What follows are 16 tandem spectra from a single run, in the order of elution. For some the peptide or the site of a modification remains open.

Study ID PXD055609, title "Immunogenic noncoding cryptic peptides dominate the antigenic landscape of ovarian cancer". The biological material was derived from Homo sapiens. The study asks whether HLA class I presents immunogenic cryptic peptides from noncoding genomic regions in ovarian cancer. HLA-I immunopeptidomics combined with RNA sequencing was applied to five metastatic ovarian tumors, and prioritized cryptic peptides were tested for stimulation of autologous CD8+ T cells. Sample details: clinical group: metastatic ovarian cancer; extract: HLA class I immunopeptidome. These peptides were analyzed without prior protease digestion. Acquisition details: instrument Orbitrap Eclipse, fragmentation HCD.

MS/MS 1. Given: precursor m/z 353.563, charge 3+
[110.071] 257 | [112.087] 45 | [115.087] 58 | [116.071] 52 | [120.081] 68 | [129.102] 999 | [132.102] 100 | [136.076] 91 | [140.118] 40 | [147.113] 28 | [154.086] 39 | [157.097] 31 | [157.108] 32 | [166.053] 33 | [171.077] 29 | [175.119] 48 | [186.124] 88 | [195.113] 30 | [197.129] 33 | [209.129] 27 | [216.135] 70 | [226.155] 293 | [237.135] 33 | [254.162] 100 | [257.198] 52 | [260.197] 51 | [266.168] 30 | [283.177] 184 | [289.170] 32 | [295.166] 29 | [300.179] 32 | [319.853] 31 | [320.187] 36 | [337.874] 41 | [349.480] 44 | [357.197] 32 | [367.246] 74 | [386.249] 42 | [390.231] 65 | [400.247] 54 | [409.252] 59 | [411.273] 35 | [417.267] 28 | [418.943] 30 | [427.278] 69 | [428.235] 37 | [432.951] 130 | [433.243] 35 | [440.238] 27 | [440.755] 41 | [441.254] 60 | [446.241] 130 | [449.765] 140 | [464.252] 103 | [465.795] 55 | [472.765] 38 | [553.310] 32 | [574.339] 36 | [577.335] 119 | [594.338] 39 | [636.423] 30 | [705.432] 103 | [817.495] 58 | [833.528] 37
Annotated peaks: 132.102 [y1 +I] | 295.166 [y2 +Y] | 577.335 [y5 +PGK] | 289.170 [y5 2+] | 705.432 [y6 +K] | 833.528 [y7 +K] | 417.267 [y7 2+] | 465.795 [y8 2+ +P] | 226.155 [b2 +KP] | 636.423 [b6] | 209.129 [b2-NH3] | 136.076 [Y immonium]
Possible peptides:
- KPKKPGKYI (0.75)
- KPKMVSKKL (0.15)

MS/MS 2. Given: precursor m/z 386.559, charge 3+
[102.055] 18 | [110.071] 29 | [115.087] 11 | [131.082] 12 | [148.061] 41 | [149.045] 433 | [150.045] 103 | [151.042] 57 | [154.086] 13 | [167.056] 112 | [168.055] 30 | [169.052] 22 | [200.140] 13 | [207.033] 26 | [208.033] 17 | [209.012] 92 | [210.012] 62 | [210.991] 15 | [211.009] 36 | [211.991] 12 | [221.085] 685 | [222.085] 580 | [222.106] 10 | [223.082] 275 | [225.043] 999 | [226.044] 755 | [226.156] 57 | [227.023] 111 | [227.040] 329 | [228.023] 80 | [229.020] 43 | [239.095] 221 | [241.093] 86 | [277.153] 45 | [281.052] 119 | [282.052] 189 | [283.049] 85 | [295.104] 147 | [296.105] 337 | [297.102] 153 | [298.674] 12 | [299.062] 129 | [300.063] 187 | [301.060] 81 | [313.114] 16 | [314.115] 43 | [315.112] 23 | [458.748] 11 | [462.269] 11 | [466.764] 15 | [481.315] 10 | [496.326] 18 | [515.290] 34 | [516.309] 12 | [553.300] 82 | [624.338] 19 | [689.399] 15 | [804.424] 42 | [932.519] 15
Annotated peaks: 462.269 [y4] | 689.399 [y6 +QV] | 804.424 [y7 +D] | 932.519 [y8 +K] | 466.764 [y8 2+] | 515.290 [y9 2+ +P] | 226.156 [b2 +KP]
Possible peptides:
- KPKDQVRSSL (0.90)
Theoretical neutral mass: 1156.6564 Da
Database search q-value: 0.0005
Protein's organism: Homo sapiens
Residues the ladder does not order: Q5-V6, R7-L10

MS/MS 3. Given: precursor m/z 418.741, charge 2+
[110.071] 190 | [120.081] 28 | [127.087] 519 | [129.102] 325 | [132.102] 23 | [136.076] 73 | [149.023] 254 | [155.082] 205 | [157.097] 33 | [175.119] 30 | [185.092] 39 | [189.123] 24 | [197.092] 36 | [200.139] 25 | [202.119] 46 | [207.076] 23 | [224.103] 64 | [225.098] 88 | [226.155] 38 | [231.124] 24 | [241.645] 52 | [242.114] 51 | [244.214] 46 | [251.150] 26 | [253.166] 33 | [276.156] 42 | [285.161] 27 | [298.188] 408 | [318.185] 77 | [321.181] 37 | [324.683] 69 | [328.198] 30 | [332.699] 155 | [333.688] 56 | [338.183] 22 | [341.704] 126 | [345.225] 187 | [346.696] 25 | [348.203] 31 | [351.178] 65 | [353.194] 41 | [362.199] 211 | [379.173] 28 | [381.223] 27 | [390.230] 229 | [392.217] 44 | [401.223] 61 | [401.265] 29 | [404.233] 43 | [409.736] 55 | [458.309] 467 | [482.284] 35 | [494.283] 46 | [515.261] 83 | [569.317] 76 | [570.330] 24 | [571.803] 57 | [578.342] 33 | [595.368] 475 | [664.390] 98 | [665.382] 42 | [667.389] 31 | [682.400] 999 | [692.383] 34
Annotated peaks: 132.102 [y1 +L] | 189.123 [y2 +G] | 345.225 [y3 +R] | 458.309 [y4 +L] | 595.368 [y5 +H] | 298.188 [y5 2+] | 682.400 [y6 +S] | 341.704 [y6 2+] | 390.230 [y7 2+ +P] | 155.082 [b2 +GP] | 242.114 [b3 +S] | 379.173 [b4 +H] | 324.683 [b6 2+ +LR] | 353.194 [b7 2+ +G] | 328.198 [y3-NH3] | 578.342 [y5-NH3] | 664.390 [y6-H2O] | 332.699 [y6-H2O 2+] | 381.223 [y7-H2O 2+] | 224.103 [b3-H2O] | 127.087 [a2] | 351.178 [a4] | 409.736 [parent-H2O 2+] | 157.097 [int. PS-CO] | 185.092 [int. PS] | 225.098 [int. SH] | 251.150 [int. HL] | 338.183 [int. SHL] | 494.283 [int. SHLR] | 110.071 [H immonium]
Possible peptides:
- GPSHLRGL (0.99)
Theoretical neutral mass: 835.4664 Da
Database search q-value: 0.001
Protein's organism: Homo sapiens
Residues the ladder does not order: none

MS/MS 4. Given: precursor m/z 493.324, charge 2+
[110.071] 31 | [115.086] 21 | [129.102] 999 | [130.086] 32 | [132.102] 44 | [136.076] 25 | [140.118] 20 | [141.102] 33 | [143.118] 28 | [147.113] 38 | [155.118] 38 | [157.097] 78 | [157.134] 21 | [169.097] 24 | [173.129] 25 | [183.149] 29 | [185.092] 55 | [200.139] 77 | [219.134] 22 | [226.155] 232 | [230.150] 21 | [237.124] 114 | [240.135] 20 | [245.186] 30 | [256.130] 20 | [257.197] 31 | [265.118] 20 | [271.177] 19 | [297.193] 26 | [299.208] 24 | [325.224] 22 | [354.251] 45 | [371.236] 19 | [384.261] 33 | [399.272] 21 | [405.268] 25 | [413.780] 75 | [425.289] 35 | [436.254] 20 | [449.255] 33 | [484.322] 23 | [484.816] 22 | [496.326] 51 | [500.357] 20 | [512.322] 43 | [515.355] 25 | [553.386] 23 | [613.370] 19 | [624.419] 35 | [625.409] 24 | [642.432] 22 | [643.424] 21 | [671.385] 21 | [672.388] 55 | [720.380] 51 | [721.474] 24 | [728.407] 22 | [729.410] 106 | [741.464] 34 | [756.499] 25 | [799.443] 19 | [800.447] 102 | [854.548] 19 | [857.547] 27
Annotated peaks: 132.102 [y1 +L] | 245.186 [y2 +L] | 515.355 [y5 +KAA] | 756.499 [y7 +IQ] | 857.547 [y8 +T] | 230.150 [b2 +KT] | 741.464 [b7] | 371.236 [b7 2+] | 854.548 [b8 +L] | 325.224 [b3-H2O] | 484.322 [parent-H2O 2+] | 484.816 [parent-NH3 2+]
Possible peptides:
- KTIQKAALL (0.90)
Theoretical neutral mass: 984.6332 Da
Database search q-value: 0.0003
Protein's organism: Homo sapiens
Residues the ladder does not order: I3-Q4, K5-A7
Another precursor seems to contribute: SPAGPGRAASL (2+), giving 185.092 [b2] | 219.134 [y2] | 256.130 [b3] | 671.385 [y7] | 728.407 [y8] | 799.443 [y9]

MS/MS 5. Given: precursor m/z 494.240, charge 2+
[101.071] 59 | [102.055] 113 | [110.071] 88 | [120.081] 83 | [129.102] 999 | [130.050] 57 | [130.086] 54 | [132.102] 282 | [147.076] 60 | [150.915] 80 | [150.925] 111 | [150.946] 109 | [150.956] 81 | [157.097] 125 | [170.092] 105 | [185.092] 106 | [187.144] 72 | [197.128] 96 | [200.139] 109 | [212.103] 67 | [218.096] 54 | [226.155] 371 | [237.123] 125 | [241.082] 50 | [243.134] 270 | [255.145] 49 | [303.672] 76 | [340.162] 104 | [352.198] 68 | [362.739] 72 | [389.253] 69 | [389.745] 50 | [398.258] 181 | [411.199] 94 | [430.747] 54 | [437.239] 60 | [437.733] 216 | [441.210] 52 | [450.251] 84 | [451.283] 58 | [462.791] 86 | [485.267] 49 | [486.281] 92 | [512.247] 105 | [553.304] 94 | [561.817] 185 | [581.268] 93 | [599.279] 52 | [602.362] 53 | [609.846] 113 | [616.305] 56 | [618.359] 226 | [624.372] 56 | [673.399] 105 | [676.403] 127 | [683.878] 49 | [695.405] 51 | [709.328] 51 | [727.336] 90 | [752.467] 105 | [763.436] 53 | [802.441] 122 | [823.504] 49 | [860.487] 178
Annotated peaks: 132.102 [y1 +L] | 411.199 [b4] | 512.247 [b5 +T] | 599.279 [b6 +S] | 727.336 [b7 +Q] | 243.134 [y2-H2O] | 581.268 [b6-H2O] | 709.328 [b7-H2O] | 255.145 [a3] | 101.071 [Q immonium] | 102.055 [E immonium]
Possible peptides:
- APNQTSQEL (0.90)
Theoretical neutral mass: 986.4669 Da
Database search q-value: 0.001
Protein's organism: Homo sapiens
Residues the ladder does not order: A1-Q4
Another precursor seems to contribute: KPSPKTIAF (2+), giving 226.155 [b2] | 237.123 [y2] | 676.403 [y6] | 752.467 [b7] | 763.436 [y7] | 823.504 [b8] | 860.487 [y8]

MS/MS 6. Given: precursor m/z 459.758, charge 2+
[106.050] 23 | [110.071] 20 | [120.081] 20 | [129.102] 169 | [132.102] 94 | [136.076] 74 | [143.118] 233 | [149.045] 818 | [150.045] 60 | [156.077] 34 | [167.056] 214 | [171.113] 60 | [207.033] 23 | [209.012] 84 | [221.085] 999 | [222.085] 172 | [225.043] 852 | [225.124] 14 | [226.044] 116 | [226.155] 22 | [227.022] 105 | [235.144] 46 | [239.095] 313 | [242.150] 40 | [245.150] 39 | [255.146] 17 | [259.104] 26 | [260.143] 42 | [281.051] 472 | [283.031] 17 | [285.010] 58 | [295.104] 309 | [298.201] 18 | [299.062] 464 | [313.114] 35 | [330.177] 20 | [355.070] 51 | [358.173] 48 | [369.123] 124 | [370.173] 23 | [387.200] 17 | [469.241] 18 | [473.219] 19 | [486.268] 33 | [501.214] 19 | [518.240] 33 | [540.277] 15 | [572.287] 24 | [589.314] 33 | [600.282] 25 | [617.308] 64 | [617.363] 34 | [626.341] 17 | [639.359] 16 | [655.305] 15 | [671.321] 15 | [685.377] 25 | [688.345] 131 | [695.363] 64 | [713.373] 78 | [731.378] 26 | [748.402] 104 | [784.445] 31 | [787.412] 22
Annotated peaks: 132.102 [y1 +L] | 617.363 [y6] | 748.402 [y7 +M] | 171.113 [b2 +AV] | 688.345 [b7] | 787.412 [b8 +V] | 731.378 [y7-NH3] | 671.321 [b7-NH3] | 143.118 [a2]
Possible peptides:
- AVMKSGNVL (0.90)
Theoretical neutral mass: 917.5004 Da
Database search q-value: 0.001
Protein's organism: Homo sapiens
Residues the ladder does not order: A1-V2, K4-N7

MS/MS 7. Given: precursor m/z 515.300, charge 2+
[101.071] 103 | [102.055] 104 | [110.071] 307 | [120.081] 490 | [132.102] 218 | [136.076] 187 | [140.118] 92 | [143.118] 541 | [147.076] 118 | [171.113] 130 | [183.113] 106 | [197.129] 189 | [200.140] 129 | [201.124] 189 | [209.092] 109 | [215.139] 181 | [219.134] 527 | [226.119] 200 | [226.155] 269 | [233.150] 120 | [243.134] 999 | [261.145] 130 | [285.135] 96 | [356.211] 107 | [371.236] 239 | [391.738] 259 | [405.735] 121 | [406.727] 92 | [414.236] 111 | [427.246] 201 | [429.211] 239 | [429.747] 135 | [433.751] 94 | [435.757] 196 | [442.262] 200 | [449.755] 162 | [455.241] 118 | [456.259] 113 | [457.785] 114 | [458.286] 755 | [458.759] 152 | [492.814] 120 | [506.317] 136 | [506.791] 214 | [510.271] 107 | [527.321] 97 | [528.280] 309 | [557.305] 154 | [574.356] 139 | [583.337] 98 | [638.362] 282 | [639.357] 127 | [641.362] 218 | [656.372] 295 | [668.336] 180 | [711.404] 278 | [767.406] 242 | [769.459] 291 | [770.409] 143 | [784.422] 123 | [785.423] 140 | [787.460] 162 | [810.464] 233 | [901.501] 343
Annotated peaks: 132.102 [y1 +L] | 261.145 [y2 +E] | 787.460 [y7] | 901.501 [y8 +N] | 429.211 [b4] | 557.305 [b5 +K] | 656.372 [b6 +V] | 769.459 [b7 +L] | 449.755 [b8 2+ +E] | 243.134 [y2-H2O] | 226.119 [b2-NH3] | 638.362 [b6-H2O] | 506.791 [parent-NH3 2+] | 414.236 [int. ADKV] | 102.055 [E immonium]
Possible peptides:
- KNADKVLEL (0.99)
Theoretical neutral mass: 1028.5866 Da
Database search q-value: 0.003
Protein's organism: Homo sapiens
Residues the ladder does not order: A3-D4

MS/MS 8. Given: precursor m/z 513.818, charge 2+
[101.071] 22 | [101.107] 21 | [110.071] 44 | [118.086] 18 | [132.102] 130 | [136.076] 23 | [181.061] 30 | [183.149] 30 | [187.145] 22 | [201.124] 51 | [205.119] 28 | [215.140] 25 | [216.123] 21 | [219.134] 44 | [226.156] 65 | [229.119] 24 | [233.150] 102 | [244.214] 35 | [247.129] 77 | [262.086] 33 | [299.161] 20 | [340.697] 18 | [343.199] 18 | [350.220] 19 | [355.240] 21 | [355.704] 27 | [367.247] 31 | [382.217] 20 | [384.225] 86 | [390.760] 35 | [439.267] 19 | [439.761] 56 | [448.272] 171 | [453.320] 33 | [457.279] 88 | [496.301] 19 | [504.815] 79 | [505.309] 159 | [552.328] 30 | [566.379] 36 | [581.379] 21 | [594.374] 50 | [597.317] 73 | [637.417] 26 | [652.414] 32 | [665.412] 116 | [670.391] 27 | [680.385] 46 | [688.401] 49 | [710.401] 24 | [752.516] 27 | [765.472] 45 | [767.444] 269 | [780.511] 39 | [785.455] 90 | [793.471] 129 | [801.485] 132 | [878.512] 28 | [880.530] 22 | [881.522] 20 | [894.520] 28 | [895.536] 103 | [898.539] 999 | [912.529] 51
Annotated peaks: 132.102 [y1 +L] | 247.129 [y2 +D] | 688.401 [y6] | 801.485 [y7 +I] | 898.539 [y8 +P] | 226.156 [b2 +KP] | 355.240 [b6 2+] | 780.511 [b7 +A] | 390.760 [b7 2+] | 895.536 [b8 +D] | 448.272 [b8 2+] | 229.119 [y2-H2O] | 670.391 [y6-H2O] | 880.530 [y8-H2O] | 878.512 [b8-NH3] | 439.267 [b8-H2O 2+] | 439.761 [b8-NH3 2+] | 101.107 [a1] | 752.516 [a7] | 504.815 [parent-H2O 2+] | 505.309 [parent-NH3 2+] | 187.145 [int. LT-CO] | 215.140 [int. LT] | 581.379 [int. PIRLT] | 652.414 [int. PIRLTA]
Possible peptides:
- KPIRLTADL (0.99)
Theoretical neutral mass: 1025.6233 Da
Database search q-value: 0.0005
Protein's organism: Homo sapiens
Residues the ladder does not order: R4-T6
Another precursor seems to contribute: IPRQVAQTL (2+), giving 233.150 [y2] | 367.247 [b3] | 594.374 [b5] | 665.412 [b6] | 793.471 [b7] | 894.520 [b8] | 912.529 [y8]

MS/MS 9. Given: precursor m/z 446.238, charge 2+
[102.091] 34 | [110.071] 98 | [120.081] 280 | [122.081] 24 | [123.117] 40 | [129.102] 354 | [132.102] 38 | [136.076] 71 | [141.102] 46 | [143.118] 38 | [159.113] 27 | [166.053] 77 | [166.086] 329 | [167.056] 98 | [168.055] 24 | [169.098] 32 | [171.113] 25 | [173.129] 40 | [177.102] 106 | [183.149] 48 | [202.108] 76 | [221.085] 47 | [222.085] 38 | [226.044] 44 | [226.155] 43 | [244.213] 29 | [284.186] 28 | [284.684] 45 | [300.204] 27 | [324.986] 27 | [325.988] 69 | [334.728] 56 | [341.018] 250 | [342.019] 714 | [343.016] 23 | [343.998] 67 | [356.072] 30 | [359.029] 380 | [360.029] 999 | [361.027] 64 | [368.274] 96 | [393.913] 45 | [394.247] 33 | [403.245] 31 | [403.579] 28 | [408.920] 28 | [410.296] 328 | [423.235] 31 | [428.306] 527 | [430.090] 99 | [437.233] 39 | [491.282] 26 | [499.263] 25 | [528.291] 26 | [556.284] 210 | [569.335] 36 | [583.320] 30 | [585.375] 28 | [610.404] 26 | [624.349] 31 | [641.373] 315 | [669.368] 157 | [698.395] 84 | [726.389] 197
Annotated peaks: 166.086 [y1 +F] | 499.263 [b5] | 556.284 [b6 +G] | 669.368 [b7 +L] | 726.389 [b8 +G] | 528.291 [a6] | 641.373 [a7] | 698.395 [a8] | 437.233 [parent-H2O 2+] | 120.081 [F immonium]
Possible peptides:
- RPSTGGLGF (0.50)
- TRGPSGLGF (0.45)

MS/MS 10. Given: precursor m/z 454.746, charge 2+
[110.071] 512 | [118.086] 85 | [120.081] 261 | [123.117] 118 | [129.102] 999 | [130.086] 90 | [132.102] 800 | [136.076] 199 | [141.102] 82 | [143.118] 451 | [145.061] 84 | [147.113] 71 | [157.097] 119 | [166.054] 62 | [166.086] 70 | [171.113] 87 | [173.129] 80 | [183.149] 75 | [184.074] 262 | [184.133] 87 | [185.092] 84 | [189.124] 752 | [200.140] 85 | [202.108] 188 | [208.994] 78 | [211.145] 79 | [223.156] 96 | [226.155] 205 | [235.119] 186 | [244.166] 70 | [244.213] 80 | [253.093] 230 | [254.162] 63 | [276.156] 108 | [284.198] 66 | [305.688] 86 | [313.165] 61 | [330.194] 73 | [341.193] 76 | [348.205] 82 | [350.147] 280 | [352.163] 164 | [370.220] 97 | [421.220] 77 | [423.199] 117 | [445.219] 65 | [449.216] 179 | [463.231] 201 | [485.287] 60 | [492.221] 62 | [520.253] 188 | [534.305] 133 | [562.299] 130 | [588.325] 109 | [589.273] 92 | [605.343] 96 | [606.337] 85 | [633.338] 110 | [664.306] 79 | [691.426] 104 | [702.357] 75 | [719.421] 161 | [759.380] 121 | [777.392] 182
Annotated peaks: 132.102 [y1 +L] | 189.124 [y2 +G] | 276.156 [y3 +S] | 211.145 [b2 +LP] | 348.205 [b3 +H] | 463.231 [b4 +D] | 562.299 [b5 +V] | 633.338 [b6 +A] | 777.392 [b8 +SG] | 171.113 [y2-H2O] | 330.194 [b3-H2O] | 445.219 [b4-H2O] | 702.357 [b7-H2O] | 759.380 [b8-H2O] | 183.149 [a2] | 534.305 [a5] | 605.343 [a6] | 350.147 [int. PHD] | 352.163 [int. HDV] | 423.199 [int. HDVA] | 449.216 [int. PHDV] | 520.253 [int. PHDVA] | 110.071 [H immonium]
Possible peptides:
- LPHDVASGL (0.99)
Theoretical neutral mass: 907.4763 Da
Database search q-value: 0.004
Protein's organism: Homo sapiens
Residues the ladder does not order: L1-P2

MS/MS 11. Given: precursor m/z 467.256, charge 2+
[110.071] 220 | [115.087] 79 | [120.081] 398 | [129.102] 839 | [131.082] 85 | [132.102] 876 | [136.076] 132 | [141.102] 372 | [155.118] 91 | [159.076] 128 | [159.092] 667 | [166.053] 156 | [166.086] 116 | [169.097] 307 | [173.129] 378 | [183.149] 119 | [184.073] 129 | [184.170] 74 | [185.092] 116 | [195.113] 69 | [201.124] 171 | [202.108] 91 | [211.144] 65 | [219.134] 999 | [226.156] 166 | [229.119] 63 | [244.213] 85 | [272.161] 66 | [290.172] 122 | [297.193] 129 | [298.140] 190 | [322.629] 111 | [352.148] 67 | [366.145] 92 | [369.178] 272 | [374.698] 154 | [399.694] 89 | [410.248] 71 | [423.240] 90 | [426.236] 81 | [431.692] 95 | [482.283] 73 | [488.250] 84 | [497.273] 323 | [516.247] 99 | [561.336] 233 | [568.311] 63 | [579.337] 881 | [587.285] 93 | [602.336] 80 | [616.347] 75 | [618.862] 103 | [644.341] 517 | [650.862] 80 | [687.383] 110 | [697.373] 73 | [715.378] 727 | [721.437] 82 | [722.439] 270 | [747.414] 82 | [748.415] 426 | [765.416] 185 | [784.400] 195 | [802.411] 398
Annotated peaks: 132.102 [y1 +L] | 219.134 [y2 +S] | 290.172 [y3 +A] | 226.156 [b2 +KP] | 297.193 [b3 +A] | 426.236 [b4 +E] | 497.273 [b5 +A] | 644.341 [b6 +F] | 715.378 [b7 +A] | 802.411 [b8 +S] | 201.124 [y2-H2O] | 272.161 [y3-H2O] | 697.373 [b7-H2O] | 784.400 [b8-H2O] | 616.347 [a6] | 687.383 [a7] | 298.140 [int. PAE] | 369.178 [int. PAEA] | 516.247 [int. PAEAF] | 587.285 [int. PAEAFA] | 120.081 [F immonium]
Possible peptides:
- KPAEAFASL (0.99)
Theoretical neutral mass: 932.4967 Da
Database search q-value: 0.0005
Protein's organism: Homo sapiens
Residues the ladder does not order: K1-P2

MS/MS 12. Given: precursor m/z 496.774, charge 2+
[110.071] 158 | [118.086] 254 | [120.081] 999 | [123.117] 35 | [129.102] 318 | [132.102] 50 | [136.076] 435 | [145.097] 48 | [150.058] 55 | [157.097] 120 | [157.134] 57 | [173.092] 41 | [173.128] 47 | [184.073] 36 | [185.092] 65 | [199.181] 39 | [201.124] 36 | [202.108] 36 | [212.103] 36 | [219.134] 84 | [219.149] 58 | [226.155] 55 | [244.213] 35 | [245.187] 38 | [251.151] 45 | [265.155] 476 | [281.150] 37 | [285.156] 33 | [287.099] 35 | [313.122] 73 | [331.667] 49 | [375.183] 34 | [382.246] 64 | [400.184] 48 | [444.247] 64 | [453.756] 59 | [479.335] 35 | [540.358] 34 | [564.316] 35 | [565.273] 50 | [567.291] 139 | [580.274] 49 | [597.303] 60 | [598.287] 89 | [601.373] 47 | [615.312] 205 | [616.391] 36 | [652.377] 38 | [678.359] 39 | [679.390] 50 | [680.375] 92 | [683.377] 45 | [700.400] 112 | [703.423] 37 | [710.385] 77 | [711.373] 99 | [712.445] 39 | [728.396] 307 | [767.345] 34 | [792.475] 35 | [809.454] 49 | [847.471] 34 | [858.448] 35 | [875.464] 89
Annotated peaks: 118.086 [y1 +V] | 265.155 [y2 +F] | 444.247 [b4] | 615.312 [b6 +NG] | 728.396 [b7 +I] | 875.464 [b8 +F] | 597.303 [b6-H2O] | 598.287 [b6-NH3] | 710.385 [b7-H2O] | 711.373 [b7-NH3] | 700.400 [a7] | 847.471 [a8] | 173.128 [int. SI-CO] | 201.124 [int. SI] | 285.156 [int. NGI] | 287.099 [int. DNG] | 400.184 [int. IDNG] | 120.081 [F immonium]
Possible peptides:
- KSIDNGIFV (0.99)
Theoretical neutral mass: 991.5338 Da
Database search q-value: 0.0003
Protein's organism: Homo sapiens
Residues the ladder does not order: K1-D4, N5-G6

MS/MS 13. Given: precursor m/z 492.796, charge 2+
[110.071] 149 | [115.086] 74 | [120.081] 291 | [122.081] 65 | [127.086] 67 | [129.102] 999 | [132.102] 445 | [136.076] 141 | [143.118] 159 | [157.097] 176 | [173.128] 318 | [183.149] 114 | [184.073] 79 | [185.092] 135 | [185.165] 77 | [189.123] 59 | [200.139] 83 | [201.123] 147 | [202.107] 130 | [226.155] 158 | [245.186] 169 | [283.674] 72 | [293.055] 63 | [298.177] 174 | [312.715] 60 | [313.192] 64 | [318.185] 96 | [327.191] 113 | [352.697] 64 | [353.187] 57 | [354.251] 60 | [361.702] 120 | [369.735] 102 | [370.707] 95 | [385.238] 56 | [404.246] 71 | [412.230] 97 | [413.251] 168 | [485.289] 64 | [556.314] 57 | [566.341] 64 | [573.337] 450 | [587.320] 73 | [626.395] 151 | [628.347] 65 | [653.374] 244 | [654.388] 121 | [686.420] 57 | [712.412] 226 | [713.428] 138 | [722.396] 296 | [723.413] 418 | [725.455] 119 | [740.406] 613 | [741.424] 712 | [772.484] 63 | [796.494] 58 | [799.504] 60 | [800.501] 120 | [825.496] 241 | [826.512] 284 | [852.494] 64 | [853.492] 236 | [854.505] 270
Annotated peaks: 132.102 [y1 +L] | 245.186 [y2 +L] | 800.501 [y7] | 185.092 [b2 +SP] | 412.230 [b4 +AR] | 653.374 [b6 +LQ] | 327.191 [b6 2+] | 740.406 [b7 +S] | 370.707 [b7 2+] | 853.492 [b8 +L] | 318.185 [b6-H2O 2+] | 722.396 [b7-H2O] | 361.702 [b7-H2O 2+] | 157.097 [a2] | 712.412 [a7] | 825.496 [a8] | 566.341 [int. PARLQ]
Possible peptides:
- SPARLQSLL (0.99)
Theoretical neutral mass: 983.5764 Da
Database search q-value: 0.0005
Protein's organism: Homo sapiens
Residues the ladder does not order: S1-P2, A3-R4, L5-Q6

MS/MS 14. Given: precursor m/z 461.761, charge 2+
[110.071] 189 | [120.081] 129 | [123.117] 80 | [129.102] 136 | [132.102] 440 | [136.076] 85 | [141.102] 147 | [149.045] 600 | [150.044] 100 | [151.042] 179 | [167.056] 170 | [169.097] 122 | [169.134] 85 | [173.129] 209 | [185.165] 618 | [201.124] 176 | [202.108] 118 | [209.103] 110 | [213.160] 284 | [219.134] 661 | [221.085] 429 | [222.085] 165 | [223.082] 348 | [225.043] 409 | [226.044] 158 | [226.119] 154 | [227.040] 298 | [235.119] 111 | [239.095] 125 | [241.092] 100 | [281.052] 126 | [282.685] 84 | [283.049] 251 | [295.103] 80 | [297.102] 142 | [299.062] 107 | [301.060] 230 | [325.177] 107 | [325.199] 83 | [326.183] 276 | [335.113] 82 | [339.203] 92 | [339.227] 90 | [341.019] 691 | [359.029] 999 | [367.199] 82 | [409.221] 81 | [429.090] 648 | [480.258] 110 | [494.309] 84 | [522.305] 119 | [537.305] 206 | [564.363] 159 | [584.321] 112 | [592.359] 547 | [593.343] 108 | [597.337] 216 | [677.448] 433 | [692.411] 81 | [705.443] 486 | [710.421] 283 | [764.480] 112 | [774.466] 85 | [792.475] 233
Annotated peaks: 132.102 [y1 +L] | 584.321 [y5] | 169.097 [b2 +AP] | 339.203 [b4 +VA] | 141.102 [a2] | 110.071 [H immonium] | 120.081 [F immonium]
Possible peptides:
- APVAPHFAL (0.90)
Theoretical neutral mass: 921.5072 Da
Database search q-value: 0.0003
Protein's organism: Homo sapiens
Residues the ladder does not order: A1-P2, V3-A4, P5-A8

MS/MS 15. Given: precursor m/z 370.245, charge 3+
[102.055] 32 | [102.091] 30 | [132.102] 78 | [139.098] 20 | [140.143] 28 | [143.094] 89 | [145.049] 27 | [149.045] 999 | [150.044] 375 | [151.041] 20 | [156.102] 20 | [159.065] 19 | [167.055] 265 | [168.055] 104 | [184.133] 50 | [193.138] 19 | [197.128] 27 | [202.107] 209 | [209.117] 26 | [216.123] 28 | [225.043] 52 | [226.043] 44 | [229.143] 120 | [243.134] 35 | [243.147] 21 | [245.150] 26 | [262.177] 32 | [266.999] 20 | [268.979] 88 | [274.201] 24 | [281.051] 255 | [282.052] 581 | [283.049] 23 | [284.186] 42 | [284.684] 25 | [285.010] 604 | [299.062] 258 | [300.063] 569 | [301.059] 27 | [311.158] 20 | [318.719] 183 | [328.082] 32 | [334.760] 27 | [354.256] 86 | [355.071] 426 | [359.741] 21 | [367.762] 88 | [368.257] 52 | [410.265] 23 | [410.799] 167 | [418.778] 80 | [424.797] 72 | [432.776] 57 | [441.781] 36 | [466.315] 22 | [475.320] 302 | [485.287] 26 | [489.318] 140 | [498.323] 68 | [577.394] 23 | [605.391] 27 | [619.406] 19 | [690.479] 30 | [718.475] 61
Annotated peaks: 132.102 [y1 +L] | 498.323 [y8 2+] | 318.719 [b5 2+] | 368.257 [b6 2+ +V] | 424.797 [b7 2+ +L] | 489.318 [b8 2+ +E] | 243.134 [y2-H2O] | 619.406 [b5-NH3] | 718.475 [b6-NH3] | 359.741 [b6-NH3 2+] | 102.055 [E immonium]
Possible peptides:
- LPRLRVLEL (0.90)
Theoretical neutral mass: 1107.7128 Da
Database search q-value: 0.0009
Protein's organism: Homo sapiens
Residues the ladder does not order: P2-R5

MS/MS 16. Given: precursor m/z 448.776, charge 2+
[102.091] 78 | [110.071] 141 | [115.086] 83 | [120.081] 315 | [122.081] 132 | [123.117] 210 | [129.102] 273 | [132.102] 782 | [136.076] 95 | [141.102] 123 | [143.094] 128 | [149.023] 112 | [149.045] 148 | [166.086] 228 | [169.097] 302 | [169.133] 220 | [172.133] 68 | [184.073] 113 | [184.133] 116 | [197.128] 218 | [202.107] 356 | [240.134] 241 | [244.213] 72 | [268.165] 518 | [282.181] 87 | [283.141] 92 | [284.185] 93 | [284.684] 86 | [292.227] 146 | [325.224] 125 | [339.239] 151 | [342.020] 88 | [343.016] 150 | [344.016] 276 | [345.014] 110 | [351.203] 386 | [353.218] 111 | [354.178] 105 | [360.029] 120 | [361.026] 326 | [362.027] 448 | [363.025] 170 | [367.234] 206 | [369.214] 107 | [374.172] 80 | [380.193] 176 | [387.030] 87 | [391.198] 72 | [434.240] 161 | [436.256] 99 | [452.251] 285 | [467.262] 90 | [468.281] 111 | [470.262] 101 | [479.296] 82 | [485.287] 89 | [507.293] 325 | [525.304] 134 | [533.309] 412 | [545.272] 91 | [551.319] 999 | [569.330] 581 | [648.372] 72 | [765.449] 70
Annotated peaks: 132.102 [y1 +L] | 197.128 [b2 +VP] | 268.165 [b3 +A] | 367.234 [b4 +V] | 468.281 [b5 +T] | 569.330 [b6 +T] | 765.449 [b8 +PV] | 551.319 [b6-H2O] | 648.372 [b7-H2O] | 169.133 [a2] | 339.239 [a4] | 369.214 [int. PAVT] | 470.262 [int. PAVTT]
Possible peptides:
- VPAVTTPVL (0.98)
Theoretical neutral mass: 895.5379 Da
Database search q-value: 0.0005
Protein's organism: Homo sapiens
Residues the ladder does not order: V1-P2, P7-V8